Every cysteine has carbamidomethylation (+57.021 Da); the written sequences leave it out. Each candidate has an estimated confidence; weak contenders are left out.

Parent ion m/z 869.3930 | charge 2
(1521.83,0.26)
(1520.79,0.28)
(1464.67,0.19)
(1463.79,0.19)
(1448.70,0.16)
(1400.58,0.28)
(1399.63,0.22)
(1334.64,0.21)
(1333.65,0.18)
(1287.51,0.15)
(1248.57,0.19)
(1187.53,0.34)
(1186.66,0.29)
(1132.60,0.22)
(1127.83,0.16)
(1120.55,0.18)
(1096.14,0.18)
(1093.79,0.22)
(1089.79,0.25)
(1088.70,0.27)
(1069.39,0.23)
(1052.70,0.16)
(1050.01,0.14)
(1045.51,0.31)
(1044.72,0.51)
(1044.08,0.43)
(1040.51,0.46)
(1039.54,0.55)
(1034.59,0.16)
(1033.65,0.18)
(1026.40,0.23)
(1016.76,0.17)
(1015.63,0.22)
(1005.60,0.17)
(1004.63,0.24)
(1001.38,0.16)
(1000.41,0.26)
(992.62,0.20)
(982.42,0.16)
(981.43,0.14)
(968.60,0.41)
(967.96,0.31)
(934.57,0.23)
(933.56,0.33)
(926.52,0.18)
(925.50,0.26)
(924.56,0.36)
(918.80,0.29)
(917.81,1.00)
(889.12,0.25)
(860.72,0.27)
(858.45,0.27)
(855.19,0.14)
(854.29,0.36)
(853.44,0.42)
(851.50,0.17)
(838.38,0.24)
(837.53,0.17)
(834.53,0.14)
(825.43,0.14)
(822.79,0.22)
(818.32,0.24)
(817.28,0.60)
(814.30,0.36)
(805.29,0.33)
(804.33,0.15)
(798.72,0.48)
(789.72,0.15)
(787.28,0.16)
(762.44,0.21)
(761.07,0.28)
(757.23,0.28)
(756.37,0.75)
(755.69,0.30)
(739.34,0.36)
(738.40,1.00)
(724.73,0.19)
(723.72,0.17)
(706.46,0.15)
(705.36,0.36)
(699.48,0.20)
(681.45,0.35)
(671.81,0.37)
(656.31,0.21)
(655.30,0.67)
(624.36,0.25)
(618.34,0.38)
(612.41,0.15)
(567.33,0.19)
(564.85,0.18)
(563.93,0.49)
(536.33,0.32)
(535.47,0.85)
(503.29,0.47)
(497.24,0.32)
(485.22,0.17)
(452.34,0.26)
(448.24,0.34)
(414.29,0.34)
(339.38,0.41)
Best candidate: AAFDM[Oxidation]FDADGGGDISVK[Label:13C(6)]
Match probability: 99%
PTMs: oxidation on M5 and a heavy SILAC label on K17 | Formula: C68[13C]6H110N18O28S | Precursor mass error: +3.2 ppm | Share of listed intensity explained: 25% | Cleavages seen: 13 of 16 | Protein: Troponin C, skeletal muscle (Tnnc2, P20801) | Location: 22-38 | Species: Mus musculus | Order taken from the database: S15-K17
Annotated peaks:
339.38 → y3
452.34 → y4
567.33 → y5
624.36 → y6
681.45 → y7
738.40 → y8
739.34 → y8+i
798.72 → y15(2+)
814.30 → b7
853.44 → y9
860.72 → precursor-H2O(2+)
924.56 → y10
925.50 → y10+i
982.42 → b9-H2O
1000.41 → b9
1001.38 → b9+i
1039.54 → y11
1040.51 → y11+i
1186.66 → y12
1333.65 → y13
1399.63 → b14
1448.70 → y14

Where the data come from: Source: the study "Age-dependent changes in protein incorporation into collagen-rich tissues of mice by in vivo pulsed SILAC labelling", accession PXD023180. The material is from Mus musculus. Male mice were fed a heavy-lysine SILAC diet for 3-week pulses at different ages (weaning to 7 weeks, with or without a 3-week light chase; 12–15 weeks; 42–45 weeks). The study measured new protein incorporation into cartilage, bone, skin and plasma to follow proteome turnover during skeletal growth and ageing. The sample: treatment: pulsed SILAC heavy lysine diet. Protein digestion was performed with trypsin. Fragmentation was carried out by CID. The fragment scans are low resolution (about ±0.5 m/z).